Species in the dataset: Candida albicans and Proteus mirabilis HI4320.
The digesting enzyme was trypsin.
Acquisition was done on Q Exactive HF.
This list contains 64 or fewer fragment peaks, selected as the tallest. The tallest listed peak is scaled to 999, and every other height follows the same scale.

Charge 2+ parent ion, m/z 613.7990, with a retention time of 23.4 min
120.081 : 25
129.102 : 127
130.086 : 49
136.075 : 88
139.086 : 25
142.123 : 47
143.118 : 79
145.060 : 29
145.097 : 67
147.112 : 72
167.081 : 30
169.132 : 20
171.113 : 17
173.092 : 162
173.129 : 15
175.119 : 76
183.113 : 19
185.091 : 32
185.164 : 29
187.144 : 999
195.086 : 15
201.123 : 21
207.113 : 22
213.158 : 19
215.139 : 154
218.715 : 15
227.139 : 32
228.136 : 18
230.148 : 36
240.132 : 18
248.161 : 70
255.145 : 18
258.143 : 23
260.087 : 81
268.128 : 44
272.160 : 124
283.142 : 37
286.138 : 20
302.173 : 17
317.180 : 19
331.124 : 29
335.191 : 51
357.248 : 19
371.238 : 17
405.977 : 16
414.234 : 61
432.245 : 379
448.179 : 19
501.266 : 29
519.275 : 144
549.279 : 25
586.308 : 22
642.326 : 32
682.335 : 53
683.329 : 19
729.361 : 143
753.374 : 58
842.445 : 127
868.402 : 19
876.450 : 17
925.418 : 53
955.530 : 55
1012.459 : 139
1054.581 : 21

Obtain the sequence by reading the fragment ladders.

The precursor's neutral mass is 1225.583 Da, given m/z 613.7990 and charge 2+.

Series: y; read from: C-terminus; start: water plus a proton (19.018):
y1 147.112: +128.094 = K
y2 248.161: +101.049 = T
y3 335.191: +87.030 = S
y4 432.245: +97.054 = P
y5 519.275: +87.030 = S
y6 682.335: +163.060 = Y
y7 753.374: +71.039 = A
y8 868.402: +115.028 = D
y9 925.418: +57.016 = G
y10 1012.459: +87.041 = S
From the last y ion to the intact peptide (MH+): 214.13 = a gap, perhaps L/I + T

The b ladder begins at 1.007 (a proton) and is read from the N-terminus:
b2 215.139: +214.132 = a gap, perhaps L/I + T
b3 302.173: +87.034 = S

Combined: [gap 214.132]SGDAYSPSTK. These steps give only the mass of each gap.

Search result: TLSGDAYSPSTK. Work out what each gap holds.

214.132 Da is TL, whose residues add up to 214.132.
Peptide mass: 1225.583 Da (calculated).

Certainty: 99%
Fragment matches: 129.102 (y1-H2O+); 130.086 (y1-NH3+); 136.075 (Imm-Y); 145.060 (int. SG); 147.112 (y1+); 167.081 (int. SP-H2O); 173.129 (int. LS-CO); 183.113 (int. LS-H2O); 185.091 (int. SP); 187.144 (a2+); 201.123 (int. LS); 215.139 (b2+); 230.148 (y2-H2O+); 240.132 (int. LSG-H2O); 248.161 (y2+); 258.143 (int. LSG); 260.087 (int. SGD); 268.128 (int. PST-H2O); 286.138 (int. PST); 302.173 (b3+); 317.180 (y3-H2O+); 331.124 (int. SGDA); 335.191 (y3+); 414.234 (y4-H2O+); 432.245 (y4+); 501.266 (y5-H2O+); 519.275 (y5+); 682.335 (y6+); 753.374 (y7+); 868.402 (y8+); 925.418 (y9+); 1012.459 (y10+)
Likely co-fragmented peptide: TAVIISSGSHVR, charge 2, m/z 613.85; its peaks: 173.092 (b2+); 175.119 (y1+); 272.160 (b3+); 642.326 (y6+); 729.361 (y7+); 842.445 (y8+); 955.530 (y9+)